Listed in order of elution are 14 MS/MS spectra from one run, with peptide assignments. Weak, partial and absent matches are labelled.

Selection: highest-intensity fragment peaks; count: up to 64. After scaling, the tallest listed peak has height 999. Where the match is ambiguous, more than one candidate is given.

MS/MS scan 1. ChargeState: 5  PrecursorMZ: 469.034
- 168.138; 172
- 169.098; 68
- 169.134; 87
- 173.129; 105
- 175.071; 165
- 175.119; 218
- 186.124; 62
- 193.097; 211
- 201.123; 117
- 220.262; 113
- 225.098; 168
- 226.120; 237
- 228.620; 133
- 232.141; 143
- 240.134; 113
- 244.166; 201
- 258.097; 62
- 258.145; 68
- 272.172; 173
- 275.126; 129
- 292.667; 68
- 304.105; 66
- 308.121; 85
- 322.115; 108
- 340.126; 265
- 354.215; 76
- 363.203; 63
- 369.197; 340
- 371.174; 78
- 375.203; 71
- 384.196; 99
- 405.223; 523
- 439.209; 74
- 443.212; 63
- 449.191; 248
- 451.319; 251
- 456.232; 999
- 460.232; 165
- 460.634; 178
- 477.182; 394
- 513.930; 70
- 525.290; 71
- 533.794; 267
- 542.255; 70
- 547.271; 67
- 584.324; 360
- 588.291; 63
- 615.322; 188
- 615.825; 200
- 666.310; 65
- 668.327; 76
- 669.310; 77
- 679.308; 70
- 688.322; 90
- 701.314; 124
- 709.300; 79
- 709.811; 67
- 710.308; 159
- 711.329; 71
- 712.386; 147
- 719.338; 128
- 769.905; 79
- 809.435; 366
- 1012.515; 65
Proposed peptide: DSHHPARTAHYGSLPQKSHGR via the M+2 peak 90%
Modified residues: none | Explained intensity: 64% | Protein: Myelin basic protein (MBP, P02686) | Stretches of unproven order: D1-H3, P5-R7, T8-H10, G12-L14
Assignments:
  169.098 internal PA
  173.129 internal SL-CO
  175.071 a2
  175.119 y1
  201.123 internal SL
  225.098 internal SH
  226.120 internal PQ
  228.620 y4^2
  232.141 y2
  240.134 internal GSL-H2O
  258.145 internal GSL
  275.126 internal HH
  292.667 y5^2
  322.115 b3-H2O
  340.126 b3
  354.215 internal PQK
  369.197 y3
  405.223 y7^2
  439.209 y4-NH3
  449.191 a4
  456.232 y4
  477.182 b4
  533.794 y10^2
  584.324 y5
  615.322 y11^2
  615.825 y11^2+i
  712.386 y6
  769.905 y14^2
  809.435 y7

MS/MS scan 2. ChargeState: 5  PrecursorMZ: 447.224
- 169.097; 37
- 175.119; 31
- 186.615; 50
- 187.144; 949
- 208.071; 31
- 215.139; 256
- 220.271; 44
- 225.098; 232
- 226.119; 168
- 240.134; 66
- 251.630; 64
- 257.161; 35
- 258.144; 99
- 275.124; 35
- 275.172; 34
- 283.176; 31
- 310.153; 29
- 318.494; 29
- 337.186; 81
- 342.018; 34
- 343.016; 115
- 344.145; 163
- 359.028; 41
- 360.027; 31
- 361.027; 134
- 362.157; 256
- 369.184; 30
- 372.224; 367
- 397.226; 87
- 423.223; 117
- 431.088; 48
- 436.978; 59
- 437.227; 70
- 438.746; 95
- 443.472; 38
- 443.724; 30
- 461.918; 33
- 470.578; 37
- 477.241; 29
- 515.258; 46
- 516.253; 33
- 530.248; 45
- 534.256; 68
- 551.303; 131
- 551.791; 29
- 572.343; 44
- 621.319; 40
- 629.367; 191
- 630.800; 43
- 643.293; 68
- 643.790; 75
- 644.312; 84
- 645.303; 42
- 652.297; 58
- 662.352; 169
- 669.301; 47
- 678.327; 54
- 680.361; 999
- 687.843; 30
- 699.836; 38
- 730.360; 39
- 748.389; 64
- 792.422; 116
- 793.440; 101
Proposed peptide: GSGKDSHHPAR(cit)TAHYGSLPQK 20%; else GSGKDSHHPARTAHYGSLPQK via the M+1 peak 15%
A deamidated peptide is hard to tell from a heavier isotope of the unmodified one.
Assignments for the first candidate:
  186.615 y3^2
  257.161 y2-H2O
  258.144 y2-NH3
  275.172 y2
  372.224 y3
  572.343 y5
  621.319 y11-NH3^2
  629.367 y6
  643.293 b13-H2O^2
  643.790 b13-NH3^2
  669.301 b7
  792.422 y7

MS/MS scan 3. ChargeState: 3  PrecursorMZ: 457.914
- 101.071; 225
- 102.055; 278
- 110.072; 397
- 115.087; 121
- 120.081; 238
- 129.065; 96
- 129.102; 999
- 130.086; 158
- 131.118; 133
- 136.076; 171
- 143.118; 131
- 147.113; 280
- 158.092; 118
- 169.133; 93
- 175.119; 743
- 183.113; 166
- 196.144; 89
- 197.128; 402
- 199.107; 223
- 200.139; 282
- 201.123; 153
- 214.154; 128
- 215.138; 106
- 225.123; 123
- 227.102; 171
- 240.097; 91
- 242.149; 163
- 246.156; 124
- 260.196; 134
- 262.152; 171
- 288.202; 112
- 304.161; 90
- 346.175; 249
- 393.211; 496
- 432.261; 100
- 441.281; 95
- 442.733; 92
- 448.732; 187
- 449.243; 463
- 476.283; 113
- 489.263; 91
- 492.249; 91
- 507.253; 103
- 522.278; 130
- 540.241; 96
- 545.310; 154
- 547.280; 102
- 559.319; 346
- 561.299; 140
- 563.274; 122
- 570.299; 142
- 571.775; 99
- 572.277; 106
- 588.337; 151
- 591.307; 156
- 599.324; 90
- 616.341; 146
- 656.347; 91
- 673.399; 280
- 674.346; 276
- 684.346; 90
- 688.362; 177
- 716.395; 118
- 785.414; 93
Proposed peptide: RRPELEDSTLR 75%
Assignments:
  102.055 imm(E)
  158.092 y1-NH3
  175.119 y1
  288.202 y2
  448.732 b7^2
  476.283 y4
  492.249 b8^2
  522.278 b4-NH3
  591.307 y5

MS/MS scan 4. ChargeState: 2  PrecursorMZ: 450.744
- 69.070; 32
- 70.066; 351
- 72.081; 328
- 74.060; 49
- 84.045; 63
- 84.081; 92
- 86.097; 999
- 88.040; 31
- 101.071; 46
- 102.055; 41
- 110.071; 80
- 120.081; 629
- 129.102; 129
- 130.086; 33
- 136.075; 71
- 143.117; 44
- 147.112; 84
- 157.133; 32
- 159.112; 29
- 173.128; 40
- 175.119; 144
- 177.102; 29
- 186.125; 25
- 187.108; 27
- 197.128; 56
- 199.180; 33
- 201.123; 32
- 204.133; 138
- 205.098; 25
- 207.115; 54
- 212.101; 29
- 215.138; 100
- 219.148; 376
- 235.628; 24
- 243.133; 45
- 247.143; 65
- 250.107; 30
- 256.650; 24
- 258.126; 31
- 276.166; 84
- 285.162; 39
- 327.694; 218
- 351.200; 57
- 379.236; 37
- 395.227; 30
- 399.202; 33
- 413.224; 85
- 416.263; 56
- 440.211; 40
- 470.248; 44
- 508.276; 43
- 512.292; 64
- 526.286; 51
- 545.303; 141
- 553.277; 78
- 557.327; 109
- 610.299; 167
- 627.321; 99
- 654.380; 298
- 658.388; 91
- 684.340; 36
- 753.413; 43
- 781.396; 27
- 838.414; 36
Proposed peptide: FGTTVTFK 35%
Assignments:
  72.081 imm(V)
  74.060 imm(T)
  84.081 imm(K-NH3)
  120.081 imm(F)
  129.102 y1-H2O
  130.086 y1-NH3
  147.112 y1
  177.102 a2
  205.098 b2
  395.227 y3
  753.413 y7

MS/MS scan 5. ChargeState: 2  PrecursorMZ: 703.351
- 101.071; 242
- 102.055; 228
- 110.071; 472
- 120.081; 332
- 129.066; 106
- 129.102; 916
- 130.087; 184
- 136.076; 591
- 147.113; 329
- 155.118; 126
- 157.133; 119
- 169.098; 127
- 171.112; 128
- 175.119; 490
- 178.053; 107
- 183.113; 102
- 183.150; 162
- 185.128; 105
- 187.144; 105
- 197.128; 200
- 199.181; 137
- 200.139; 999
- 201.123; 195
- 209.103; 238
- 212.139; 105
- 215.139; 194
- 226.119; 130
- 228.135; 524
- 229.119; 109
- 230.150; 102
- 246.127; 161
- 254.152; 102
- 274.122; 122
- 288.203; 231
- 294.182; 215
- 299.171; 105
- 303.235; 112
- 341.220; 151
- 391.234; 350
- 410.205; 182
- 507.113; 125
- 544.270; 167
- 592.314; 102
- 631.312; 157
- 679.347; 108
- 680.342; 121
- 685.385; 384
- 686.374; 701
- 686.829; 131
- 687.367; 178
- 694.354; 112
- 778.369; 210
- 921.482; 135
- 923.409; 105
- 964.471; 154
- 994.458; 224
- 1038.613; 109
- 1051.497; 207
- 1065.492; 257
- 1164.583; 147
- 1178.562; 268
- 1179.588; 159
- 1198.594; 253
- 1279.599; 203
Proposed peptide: (cam)-GILAADESVGSMAK 70%
Assignments:
  102.055 imm(E)
  129.102 y1-H2O
  130.087 y1-NH3
  147.113 y1
  200.139 a2
  201.123 y2-NH3
  228.135 b2
  341.220 b3
  592.314 y6
  679.347 y7
  694.354 precursor-H2O^2
  923.409 y9
  994.458 y10
  1065.492 y11

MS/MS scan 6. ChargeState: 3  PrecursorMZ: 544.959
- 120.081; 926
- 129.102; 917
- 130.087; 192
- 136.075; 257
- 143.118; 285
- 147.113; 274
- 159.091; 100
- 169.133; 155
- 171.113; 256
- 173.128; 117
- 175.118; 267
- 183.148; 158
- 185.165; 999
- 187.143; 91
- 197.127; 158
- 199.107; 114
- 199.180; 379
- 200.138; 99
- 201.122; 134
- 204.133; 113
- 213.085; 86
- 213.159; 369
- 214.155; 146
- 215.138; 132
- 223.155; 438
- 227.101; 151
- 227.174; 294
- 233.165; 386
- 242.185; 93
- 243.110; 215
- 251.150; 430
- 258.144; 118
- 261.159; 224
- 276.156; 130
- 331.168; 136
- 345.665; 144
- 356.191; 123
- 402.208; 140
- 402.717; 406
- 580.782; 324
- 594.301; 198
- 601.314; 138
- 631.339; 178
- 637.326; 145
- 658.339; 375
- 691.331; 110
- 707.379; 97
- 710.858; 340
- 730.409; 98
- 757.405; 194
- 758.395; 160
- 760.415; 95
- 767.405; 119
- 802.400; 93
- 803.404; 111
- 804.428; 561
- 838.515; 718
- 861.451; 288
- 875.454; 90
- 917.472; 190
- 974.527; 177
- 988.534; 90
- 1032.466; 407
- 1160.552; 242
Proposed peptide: VLFLKDC(cam)VGPEVEK 99%
Modified residues: carbamidomethylation on C7 | Explained intensity: 41% | Protein: Phosphoglycerate kinase 1 (PGK1, P00558) | Stretches of unproven order: D6-C7, P10-V12
Assignments:
  120.081 imm(F)
  129.102 y1-H2O
  130.087 y1-NH3
  147.113 y1
  185.165 a2
  213.159 b2
  258.144 y2-H2O
  276.156 y2
  580.782 y10^2
  601.314 y5
  637.326 y11^2
  658.339 y6
  710.858 y12^2
  757.405 y7
  758.395 y13-H2O^2
  767.405 y13^2
  1032.466 y9
  1160.552 y10

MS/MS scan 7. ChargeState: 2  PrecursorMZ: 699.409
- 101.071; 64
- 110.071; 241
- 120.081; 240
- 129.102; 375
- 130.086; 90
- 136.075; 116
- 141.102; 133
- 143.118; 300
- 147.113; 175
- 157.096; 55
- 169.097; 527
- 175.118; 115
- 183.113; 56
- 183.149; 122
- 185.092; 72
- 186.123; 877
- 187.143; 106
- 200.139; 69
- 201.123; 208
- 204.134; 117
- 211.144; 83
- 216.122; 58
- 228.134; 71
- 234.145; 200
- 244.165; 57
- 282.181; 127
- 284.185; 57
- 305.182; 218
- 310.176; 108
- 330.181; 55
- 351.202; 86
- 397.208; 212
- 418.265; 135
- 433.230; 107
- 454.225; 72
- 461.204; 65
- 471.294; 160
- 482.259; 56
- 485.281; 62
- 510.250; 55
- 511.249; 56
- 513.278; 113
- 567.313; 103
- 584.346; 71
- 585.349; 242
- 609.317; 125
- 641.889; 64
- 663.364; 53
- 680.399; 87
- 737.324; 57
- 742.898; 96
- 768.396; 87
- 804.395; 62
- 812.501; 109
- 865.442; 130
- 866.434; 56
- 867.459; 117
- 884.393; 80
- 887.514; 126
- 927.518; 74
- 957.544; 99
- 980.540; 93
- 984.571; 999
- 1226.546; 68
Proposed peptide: DLK(cam)PENLLLASK 75%
Assignments:
  129.102 y1-H2O
  130.086 y1-NH3
  147.113 y1
  201.123 a2
  234.145 y2
  305.182 y3
  397.208 b3-NH3
  418.265 y4
  482.259 b8-NH3^2
  567.313 internal PENLL
  585.349 y10^2
  641.889 y11^2
  680.399 internal PENLLL
  867.459 b7
  887.514 y8
  980.540 b8
  984.571 y9

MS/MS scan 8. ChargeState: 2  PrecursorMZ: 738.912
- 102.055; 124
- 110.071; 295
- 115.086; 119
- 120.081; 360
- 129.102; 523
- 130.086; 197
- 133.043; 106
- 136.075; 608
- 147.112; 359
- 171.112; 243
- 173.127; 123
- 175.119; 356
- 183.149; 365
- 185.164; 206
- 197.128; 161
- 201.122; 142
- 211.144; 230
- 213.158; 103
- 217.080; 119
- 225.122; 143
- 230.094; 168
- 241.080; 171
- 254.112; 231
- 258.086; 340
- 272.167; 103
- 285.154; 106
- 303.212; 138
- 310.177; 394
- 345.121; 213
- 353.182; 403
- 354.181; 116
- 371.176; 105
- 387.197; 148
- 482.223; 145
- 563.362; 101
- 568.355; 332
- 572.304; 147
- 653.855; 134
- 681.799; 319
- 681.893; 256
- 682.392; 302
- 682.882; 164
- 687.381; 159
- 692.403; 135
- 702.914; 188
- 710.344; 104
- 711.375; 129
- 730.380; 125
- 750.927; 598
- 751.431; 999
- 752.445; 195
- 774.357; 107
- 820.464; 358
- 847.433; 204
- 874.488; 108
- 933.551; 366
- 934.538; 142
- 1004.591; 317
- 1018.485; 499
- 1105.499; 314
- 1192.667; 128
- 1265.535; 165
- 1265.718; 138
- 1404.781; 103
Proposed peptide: IGNSTAIQELFKR 99%
Modified residues: none | Explained intensity: 20% | Stretches of unproven order: I1-G2, S4-T5, L10-F11
Assignments:
  102.055 imm(E)
  120.081 imm(F)
  171.112 b2
  175.119 y1
  285.154 b3
  303.212 y2
  354.181 b4-H2O
  563.362 y4
  653.855 y11^2
  692.403 y5
  820.464 y6
  933.551 y7
  1004.591 y8
  1192.667 y10

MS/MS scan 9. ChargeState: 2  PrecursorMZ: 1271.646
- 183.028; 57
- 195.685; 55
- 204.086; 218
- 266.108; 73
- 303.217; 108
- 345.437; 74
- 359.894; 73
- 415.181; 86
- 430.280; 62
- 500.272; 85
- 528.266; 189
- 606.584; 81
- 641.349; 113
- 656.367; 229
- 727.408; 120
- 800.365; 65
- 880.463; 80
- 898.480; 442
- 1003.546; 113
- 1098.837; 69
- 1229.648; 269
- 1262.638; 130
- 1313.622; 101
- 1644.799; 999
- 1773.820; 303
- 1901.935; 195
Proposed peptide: LEN(deam)GLIKEPC(cam)GTPEYLAPEVVGR 85%
Modified residues: deamidation on N3 and carbamidomethylation on C10 | Explained intensity: 80% | Protein: CaM kinase-like vesicle-associated protein (CAMKV, Q8NCB2) | Stretches of unproven order: L1-G4, P9-T12, P13-E14, Y15-L16, P18-E19, V20-R23
Assignments:
  415.181 b4
  430.280 y4
  500.272 a5
  528.266 b5
  641.349 b6
  656.367 y6
  727.408 y7
  880.463 b8-H2O
  898.480 b8
  1003.546 y9
  1229.648 y11
  1262.638 precursor-H2O^2
  1313.622 b12
  1644.799 y15
  1773.820 y16
  1901.935 y17

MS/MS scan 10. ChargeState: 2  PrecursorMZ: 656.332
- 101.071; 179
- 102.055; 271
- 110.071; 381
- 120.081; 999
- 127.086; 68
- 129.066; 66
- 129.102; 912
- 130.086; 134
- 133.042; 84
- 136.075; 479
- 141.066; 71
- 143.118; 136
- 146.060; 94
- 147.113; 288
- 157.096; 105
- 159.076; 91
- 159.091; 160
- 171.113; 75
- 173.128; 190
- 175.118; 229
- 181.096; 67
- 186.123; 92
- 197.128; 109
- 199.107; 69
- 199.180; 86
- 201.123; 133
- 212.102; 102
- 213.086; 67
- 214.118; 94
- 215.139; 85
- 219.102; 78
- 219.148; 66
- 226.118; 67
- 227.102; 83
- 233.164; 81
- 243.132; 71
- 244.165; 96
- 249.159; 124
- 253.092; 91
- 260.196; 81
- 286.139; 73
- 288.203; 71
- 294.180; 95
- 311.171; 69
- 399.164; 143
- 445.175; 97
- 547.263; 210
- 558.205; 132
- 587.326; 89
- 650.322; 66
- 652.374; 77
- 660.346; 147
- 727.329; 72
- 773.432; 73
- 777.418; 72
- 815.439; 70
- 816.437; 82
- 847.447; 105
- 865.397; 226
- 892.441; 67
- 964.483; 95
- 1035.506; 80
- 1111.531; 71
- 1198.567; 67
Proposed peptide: LSFVDDEAFIR 99%
Modified residues: none | Explained intensity: 28% | Protein: Glycogen phosphorylase, muscle form (PYGM, P11217) | Stretches of unproven order: D5-F9
Assignments:
  102.055 imm(E)
  120.081 imm(F)
  173.128 a2
  175.118 y1
  201.123 b2
  288.203 y2
  547.263 y9-H2O^2
  865.397 y7
  964.483 y8
  1111.531 y9
  1198.567 y10

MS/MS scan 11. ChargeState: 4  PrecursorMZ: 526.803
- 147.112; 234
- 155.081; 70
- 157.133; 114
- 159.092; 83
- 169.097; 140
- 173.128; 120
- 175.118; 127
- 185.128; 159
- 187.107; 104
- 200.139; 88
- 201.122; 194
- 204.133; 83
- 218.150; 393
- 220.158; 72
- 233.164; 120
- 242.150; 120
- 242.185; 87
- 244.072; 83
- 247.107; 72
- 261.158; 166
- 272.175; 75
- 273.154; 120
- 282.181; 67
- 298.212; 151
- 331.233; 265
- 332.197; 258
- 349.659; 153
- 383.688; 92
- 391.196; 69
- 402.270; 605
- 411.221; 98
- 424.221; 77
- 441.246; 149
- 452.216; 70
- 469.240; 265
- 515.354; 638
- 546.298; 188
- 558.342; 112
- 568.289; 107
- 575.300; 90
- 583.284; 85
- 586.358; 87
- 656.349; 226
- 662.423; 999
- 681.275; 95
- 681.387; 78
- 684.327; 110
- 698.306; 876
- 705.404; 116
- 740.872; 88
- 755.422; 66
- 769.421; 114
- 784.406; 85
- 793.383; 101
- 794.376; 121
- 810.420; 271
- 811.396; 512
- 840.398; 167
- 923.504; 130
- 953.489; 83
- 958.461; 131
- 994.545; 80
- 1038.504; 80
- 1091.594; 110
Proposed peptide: (cam)-KISSIQSIVPALEIANAHR 35%
Assignments:
  175.118 y1
  282.181 b2-NH3
  546.298 y10^2
  568.289 y5
  586.358 b5
  681.387 y6
  784.406 b7-NH3
  793.383 y7-NH3
  810.420 y7
  923.504 y8
  994.545 y9
  1091.594 y10

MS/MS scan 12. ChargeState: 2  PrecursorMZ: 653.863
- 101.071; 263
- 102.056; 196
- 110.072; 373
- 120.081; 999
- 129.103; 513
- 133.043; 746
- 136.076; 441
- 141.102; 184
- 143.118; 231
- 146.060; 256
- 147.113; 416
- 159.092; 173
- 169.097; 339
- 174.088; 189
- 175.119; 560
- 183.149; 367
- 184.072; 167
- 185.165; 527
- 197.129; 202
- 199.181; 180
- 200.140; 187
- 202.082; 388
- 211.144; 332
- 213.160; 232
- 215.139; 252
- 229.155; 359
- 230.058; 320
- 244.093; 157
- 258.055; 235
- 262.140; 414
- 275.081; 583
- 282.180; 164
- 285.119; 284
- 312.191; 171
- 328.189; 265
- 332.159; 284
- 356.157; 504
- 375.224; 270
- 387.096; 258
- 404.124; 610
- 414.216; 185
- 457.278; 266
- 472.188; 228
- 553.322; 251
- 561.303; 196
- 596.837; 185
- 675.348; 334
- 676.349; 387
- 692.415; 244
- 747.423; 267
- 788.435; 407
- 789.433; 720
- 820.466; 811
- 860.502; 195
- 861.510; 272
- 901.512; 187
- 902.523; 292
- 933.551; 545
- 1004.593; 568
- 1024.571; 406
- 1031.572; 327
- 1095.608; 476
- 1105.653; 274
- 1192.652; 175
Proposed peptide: NSTAIQELFKR 99%
Modified residues: none | Explained intensity: 28% | Stretches of unproven order: E7-K10
Assignments:
  101.071 imm(Q)
  102.056 imm(E)
  120.081 imm(F)
  174.088 a2
  175.119 y1
  184.072 b2-H2O
  202.082 b2
  285.119 b3-H2O
  356.157 b4-H2O
  553.322 y9^2
  596.837 y10^2
  692.415 y5
  820.466 y6
  933.551 y7
  1004.593 y8

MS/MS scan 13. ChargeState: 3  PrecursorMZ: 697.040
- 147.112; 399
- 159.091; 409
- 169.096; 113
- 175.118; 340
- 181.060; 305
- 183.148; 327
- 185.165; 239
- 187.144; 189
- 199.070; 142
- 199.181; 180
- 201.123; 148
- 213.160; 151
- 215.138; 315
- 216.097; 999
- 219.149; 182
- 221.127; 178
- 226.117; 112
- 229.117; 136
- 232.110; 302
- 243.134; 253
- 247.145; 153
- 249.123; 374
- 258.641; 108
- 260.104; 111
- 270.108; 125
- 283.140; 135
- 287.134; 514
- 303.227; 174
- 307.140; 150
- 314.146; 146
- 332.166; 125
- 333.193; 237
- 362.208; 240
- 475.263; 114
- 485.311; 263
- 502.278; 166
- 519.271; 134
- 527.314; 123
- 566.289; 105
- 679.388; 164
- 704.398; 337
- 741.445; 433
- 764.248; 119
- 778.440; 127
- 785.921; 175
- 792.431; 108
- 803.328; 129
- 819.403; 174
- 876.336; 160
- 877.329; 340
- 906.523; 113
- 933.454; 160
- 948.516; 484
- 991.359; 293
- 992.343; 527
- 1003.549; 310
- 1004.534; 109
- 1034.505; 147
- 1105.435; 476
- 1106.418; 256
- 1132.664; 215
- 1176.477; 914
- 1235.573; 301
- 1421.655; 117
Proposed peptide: KGDILTLLNSTNK(cam)DWWK 55%; else KGDILTLLNSTNKD(cam)WWK 20%
Positional isomers that this scan does not fully resolve.
Assignments for the first candidate:
  147.112 y1
  159.091 imm(W)
  169.096 b2-NH3
  283.140 b3-H2O
  333.193 y2
  519.271 y3
  527.314 b5
  741.445 b7
  785.921 b14^2
  819.403 y5
  933.454 y6
  1034.505 y7
  1235.573 y9

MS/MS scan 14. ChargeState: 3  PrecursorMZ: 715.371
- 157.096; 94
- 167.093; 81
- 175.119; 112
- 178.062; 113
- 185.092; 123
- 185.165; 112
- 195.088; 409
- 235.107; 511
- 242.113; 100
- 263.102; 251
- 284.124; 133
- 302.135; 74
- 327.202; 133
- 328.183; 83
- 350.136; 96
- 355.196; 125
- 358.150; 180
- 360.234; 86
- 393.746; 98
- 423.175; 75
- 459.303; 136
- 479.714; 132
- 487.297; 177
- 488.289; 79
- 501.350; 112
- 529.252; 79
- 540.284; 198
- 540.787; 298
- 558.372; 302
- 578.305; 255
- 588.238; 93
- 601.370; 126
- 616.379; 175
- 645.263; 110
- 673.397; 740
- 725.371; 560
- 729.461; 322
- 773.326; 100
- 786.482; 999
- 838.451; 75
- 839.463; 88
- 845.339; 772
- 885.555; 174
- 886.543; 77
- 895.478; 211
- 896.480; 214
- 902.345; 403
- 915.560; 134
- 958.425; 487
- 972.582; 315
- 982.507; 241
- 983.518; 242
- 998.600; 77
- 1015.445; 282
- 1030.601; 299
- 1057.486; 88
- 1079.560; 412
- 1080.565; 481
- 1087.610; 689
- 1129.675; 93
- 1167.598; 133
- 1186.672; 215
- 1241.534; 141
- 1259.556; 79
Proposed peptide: unidentified

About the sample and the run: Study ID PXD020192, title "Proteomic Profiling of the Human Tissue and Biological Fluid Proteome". This one is from Homo sapiens. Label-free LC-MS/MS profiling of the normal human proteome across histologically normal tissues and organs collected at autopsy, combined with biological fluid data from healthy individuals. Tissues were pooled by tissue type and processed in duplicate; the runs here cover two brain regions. Sample conditions: material: frontal cortex; clinical group: normal. Enzyme: trypsin. Measured on Q Exactive HF (HCD).